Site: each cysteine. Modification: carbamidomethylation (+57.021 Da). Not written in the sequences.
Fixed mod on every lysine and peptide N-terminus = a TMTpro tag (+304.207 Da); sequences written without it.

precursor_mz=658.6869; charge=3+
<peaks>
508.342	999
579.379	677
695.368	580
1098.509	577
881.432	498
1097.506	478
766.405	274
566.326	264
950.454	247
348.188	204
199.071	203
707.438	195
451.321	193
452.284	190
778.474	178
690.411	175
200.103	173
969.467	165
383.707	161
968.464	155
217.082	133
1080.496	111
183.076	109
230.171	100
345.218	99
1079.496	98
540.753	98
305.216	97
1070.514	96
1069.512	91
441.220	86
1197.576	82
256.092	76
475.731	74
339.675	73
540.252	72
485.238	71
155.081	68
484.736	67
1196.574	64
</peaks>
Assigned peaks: y1 +K at 451.321, y2 +G at 508.342, y3 +A at 579.379, y4 +Q at 707.438, y5 +A at 778.474, b1 +F at 452.284, b2 +N at 566.326, b3 +E at 695.368, b4 +A at 766.405, b5 +D at 881.432, b6 +S at 968.464, b7 +E at 1097.506, b8 +V at 1196.574, y4-17 at 690.411, b6-18 at 950.454, b7-18 at 1079.496, a7 at 1069.512, int. SE-18 at 199.071, int. AQ at 200.103, int. SE at 217.082, cleaved tag at 305.216, b6 isotope at 969.467, a7 isotope at 1070.514, b7-18 isotope at 1080.496, b7 isotope at 1098.509, b8 isotope at 1197.576
Top hit: FNEADSEVAQAGK - 0.99
Mass error: +1.9 ppm; Matched intensity: 84%; Bond coverage: 12 of 12; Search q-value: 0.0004; Source protein: Isoform Beta of E3 ubiquitin-protein ligase TRIM33 (TRIM33, Q9UPN9-2); Protein positions: 1038-1050; Observed mass: 1973.039 Da; Order taken from the database: none

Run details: Species of origin: Homo sapiens. Recorded for this sample: material: cells. The digestion used trypsin. Fragment ions were generated by HCD.